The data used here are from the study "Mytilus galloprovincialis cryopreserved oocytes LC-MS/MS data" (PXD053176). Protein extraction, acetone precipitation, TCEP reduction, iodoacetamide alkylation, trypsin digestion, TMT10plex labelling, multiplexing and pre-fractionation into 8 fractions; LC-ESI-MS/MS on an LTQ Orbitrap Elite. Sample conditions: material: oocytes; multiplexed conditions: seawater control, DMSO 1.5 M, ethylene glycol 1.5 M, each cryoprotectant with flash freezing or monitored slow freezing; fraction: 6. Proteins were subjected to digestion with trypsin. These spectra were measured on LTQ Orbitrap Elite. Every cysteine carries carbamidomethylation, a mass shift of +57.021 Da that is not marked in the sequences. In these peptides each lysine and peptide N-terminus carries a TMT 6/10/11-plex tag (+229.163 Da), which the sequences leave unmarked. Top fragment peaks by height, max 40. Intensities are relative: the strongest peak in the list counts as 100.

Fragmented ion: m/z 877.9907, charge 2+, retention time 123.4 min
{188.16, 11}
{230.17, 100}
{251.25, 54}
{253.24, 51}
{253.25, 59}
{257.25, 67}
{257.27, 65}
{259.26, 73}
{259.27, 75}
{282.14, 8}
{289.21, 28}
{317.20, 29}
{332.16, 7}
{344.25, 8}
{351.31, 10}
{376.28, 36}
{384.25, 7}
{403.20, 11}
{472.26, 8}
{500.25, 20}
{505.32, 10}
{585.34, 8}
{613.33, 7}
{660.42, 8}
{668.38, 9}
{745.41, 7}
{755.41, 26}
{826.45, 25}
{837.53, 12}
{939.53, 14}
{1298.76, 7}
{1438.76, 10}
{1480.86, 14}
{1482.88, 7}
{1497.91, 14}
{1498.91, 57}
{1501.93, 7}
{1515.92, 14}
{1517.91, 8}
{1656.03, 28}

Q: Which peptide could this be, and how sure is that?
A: SPPSFAIASYEK (very strong)

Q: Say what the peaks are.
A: {"cleaved tag": 230.17, "a1": 289.21, "b1": 317.20, "y1": 376.28, "y2": 505.32, "y3": 668.38, "b5": 745.41, "y4": 755.41, "y5": 826.45, "y6": 939.53}

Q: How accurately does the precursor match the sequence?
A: theoretical_mz=877.9901; error=+0.7 ppm.

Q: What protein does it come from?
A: Cadherin domain-containing protein (MGAL_10B028707, A0A8B6GLY9), residues 348 to 359.